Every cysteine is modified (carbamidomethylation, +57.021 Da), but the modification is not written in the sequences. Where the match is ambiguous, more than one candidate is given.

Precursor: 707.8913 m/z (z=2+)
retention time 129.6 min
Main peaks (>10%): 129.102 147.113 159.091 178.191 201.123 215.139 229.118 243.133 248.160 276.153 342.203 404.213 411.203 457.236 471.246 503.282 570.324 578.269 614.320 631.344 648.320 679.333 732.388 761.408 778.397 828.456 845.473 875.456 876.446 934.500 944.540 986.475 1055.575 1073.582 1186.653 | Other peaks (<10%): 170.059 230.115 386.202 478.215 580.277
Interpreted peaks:
mz,ion
147.11,y1 +K
276.15,y2 +E
404.21,y3 +Q
503.28,y4 +V
631.34,y5 +Q
732.39,y6 +T
845.47,y7 +L
944.54,y8 +V
1073.58,y9 +E
229.12,b2 +DL
342.20,b3 +L
471.25,b4 +E
129.10,y1-H2O
386.20,y3-H2O
1055.58,y9-H2O
201.12,a2
215.14,internal LT
230.12,internal TQ
243.13,internal LE
Top hit: DLLEVLTQVQEK, 0.99
PTMs: none | Elemental formula: C62H107N15O22 | Monoisotopic mass: 1413.7715 Da | Mass error: -2.4 ppm | Matched intensity: 71% | Backbone bonds with an ion: 10 of 11 | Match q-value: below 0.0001 | Neutral mass: 1413.768 Da

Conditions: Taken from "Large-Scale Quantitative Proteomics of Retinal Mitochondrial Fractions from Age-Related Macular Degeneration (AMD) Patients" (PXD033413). Species of origin: Homo sapiens. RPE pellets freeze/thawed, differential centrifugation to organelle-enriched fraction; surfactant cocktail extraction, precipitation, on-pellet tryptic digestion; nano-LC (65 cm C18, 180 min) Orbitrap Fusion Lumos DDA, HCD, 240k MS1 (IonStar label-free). Experimental condition: material: retinal pigment epithelium, organelle-enriched fraction; clinical group: early AMD (Minnesota Grading System stage 2). Digestion of the proteins employed trypsin. Instrument for these spectra: Orbitrap Fusion Lumos.